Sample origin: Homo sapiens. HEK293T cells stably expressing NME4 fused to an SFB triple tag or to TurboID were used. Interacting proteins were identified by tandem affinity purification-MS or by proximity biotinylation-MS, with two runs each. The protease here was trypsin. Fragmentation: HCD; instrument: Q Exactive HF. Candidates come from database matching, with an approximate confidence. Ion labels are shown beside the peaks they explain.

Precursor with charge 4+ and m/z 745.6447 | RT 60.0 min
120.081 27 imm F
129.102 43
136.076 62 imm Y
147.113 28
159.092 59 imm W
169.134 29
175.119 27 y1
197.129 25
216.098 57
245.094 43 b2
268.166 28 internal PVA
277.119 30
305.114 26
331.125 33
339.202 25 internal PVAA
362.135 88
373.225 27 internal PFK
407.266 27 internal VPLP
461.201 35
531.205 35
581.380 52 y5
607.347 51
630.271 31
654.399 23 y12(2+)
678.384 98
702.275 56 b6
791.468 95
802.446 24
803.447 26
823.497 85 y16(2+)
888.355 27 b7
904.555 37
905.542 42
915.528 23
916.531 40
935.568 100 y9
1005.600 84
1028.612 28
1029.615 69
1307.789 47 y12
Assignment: (+26)-M(ox)AVDQDWPSVYPVAAPFKPSAVPLPVR
Confidence: 0.35
Competing matches: none in contention
Precursor neutral mass: 2978.550 Da